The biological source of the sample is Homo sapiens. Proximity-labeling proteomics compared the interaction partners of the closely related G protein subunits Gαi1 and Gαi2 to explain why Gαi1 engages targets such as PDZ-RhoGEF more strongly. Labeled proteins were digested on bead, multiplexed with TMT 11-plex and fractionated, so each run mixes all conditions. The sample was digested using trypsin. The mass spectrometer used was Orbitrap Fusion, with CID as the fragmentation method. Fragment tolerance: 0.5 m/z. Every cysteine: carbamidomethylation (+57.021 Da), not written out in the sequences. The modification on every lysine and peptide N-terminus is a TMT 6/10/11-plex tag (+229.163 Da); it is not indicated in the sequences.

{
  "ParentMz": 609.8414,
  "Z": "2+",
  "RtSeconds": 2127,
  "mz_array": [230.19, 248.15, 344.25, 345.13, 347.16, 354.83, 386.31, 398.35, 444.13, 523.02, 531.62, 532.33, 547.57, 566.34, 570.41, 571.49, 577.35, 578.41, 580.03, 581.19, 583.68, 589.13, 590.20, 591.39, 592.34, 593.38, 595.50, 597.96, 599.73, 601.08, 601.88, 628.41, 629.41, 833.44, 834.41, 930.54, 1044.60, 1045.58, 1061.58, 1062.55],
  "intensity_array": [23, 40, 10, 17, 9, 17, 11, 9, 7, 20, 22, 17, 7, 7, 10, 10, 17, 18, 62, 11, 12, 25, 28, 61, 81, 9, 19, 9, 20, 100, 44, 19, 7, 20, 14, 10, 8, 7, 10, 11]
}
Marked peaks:
b1: 386.31
b9^2: 523.02
y7: 591.39
prec-H2O^2: 601.08
b3: 628.41
b3 13C: 629.41
y9: 833.44
y9 13C: 834.41
b7: 930.54
b9: 1044.60
Hits:
- RLESSGAGGR (0.90)
Modified residues: only the fixed ones | Molecular formula: C46[13C]4H88N17[15N]O17 | Mass error: +0.3 ppm | Backbone bonds with an ion: 4 of 9 | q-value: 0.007 | From protein: Myeloid leukemia factor 2 (MLF2, Q15773) | Position in protein: 213-222 | Observed mass: 1217.668 Da | Residues the ladder does not order: L2-E3, S4-A7